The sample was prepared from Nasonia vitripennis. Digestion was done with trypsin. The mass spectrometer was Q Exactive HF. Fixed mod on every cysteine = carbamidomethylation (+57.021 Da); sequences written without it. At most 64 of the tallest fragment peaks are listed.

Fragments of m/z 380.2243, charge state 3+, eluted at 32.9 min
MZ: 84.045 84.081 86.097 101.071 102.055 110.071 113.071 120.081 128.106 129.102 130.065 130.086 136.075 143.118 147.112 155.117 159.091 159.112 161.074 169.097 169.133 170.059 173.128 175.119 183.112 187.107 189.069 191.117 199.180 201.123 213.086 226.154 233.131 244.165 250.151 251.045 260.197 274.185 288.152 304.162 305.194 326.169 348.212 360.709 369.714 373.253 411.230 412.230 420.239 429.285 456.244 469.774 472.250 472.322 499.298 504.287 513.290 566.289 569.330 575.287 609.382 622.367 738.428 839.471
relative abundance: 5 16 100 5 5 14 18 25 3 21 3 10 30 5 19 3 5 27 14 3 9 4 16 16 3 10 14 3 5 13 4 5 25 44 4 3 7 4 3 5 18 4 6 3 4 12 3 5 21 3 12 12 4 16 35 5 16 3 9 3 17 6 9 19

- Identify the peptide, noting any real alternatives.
  LSVTEHVVVR - high, 99%

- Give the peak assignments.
    175.12 y(1)+
  274.19 y(2)+
  373.25 y(3)+
  472.32 y(4)+
  609.38 y(5)+
  305.19 y(5)++
  738.43 y(6)+
  369.71 y(6)++
  839.47 y(7)+
  420.24 y(7)++
  469.77 y(8)++
  513.29 y(9)++
  201.12 b(2)+
  360.71 y(6)-H2O++
  411.23 y(7)-H2O++
  504.29 y(9)-H2O++
  183.11 b(2)-H2O+
  173.13 a(2)+
  159.11 internal SV-CO
  169.10 internal SV-H2O
  187.11 internal SV
  288.15 internal SVT
  84.05 E-H2O immonium
  86.10 L/I immonium
  102.06 E immonium
  110.07 H immonium